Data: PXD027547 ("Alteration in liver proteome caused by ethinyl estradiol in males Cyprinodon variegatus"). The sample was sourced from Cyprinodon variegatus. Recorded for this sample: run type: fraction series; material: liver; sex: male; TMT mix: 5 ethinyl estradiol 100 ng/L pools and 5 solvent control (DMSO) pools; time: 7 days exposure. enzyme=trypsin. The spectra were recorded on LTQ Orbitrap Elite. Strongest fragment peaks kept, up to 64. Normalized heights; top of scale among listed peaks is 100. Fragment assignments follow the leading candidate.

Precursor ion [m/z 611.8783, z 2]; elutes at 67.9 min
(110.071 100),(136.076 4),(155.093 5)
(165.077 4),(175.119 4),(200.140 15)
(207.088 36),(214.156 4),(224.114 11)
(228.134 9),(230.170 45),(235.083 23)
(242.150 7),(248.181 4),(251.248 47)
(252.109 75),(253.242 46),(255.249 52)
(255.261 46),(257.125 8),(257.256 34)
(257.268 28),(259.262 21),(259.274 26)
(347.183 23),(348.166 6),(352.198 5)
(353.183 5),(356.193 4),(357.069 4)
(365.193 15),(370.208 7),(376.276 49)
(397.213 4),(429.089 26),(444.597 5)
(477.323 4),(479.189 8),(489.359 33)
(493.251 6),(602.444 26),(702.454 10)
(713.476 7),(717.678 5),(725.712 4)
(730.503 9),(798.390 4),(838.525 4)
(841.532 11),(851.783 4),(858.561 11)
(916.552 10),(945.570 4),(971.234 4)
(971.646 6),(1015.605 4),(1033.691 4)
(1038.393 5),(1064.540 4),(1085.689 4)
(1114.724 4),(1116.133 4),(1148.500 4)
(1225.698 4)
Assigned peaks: H immonium at 110.071, int. NI-CO at 200.140, int. IQ-CO at 214.156, a2 at 224.114, int. NI at 228.134, intact tag at 230.170, b2-NH3 at 235.083, int. IQ at 242.150, b2 at 252.109, int. QQ at 257.125, b3-H2O at 347.183, b3-NH3 at 348.166, int. NIQ at 356.193, b3 at 365.193, int. IQQ at 370.208, y1 at 376.276, y2 at 489.359, b4 at 493.251, y3 at 602.444, y4-NH3 at 713.476, y4 at 730.503, y5-NH3 at 841.532, y5 at 858.561, y6 at 971.646, y7 at 1085.689
Proposed sequence: HNIQQLLK(tmt) [probable]
Modifications: a TMT 6/10/11-plex tag on K8
Chemical formula: C52[13C]4H96N15[15N]O14
Calculated monoisotopic mass: 1221.7396 Da
Share of listed intensity explained: 51%
Bonds covered: 7 of 7
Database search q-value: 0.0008
Precursor neutral mass: 1221.742 Da
Residues the ladder does not order: none